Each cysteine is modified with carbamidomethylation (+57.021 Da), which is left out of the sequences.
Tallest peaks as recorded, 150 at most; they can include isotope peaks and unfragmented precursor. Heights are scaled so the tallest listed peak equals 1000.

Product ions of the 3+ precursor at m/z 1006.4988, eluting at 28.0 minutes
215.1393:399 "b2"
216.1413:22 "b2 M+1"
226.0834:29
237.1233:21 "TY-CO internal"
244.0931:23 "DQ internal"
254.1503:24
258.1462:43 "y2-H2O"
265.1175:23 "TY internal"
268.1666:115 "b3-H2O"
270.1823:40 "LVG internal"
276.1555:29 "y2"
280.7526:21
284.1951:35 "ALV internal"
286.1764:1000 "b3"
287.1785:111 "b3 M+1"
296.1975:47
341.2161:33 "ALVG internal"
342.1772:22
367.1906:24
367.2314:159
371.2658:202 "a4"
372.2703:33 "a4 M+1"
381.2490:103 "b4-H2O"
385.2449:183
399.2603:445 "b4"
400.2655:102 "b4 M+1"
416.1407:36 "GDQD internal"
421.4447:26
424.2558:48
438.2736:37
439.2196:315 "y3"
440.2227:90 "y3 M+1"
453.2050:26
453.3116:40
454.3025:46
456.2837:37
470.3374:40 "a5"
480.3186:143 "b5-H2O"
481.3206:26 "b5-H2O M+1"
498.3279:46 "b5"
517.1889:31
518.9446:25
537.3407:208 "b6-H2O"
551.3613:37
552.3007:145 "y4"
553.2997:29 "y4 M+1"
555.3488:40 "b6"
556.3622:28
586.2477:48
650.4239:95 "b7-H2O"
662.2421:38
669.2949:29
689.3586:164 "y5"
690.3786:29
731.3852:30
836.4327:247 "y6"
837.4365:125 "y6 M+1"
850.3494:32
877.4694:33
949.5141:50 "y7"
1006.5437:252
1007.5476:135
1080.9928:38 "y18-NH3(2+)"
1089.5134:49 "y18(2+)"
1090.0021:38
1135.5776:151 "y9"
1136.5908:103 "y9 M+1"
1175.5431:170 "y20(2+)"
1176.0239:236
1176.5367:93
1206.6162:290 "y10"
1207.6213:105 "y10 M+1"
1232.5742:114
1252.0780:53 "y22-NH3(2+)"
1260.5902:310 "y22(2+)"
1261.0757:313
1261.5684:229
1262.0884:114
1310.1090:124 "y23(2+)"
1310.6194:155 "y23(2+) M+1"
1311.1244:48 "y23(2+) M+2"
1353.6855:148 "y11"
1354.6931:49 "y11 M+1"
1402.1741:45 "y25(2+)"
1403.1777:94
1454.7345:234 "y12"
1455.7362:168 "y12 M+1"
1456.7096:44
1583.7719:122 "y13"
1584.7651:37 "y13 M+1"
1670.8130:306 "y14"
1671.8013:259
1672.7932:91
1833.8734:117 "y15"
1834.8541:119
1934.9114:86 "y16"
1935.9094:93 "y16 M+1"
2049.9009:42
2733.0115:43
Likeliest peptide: TIALVGLGDQDTYSETFAEGIFHIYEK
Probability: 99%
Monoisotopic mass: 3016.4706 Da; Precursor error: +1.3 ppm; Matched intensity: 69%; Neutral mass: 3016.475 Da; Residues whose order the peaks leave open: T1-I2, G8-D9, Q10-D11, E19-G20, E26-K27

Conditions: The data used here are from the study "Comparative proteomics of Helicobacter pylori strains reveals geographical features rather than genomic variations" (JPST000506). Protease used: trypsin.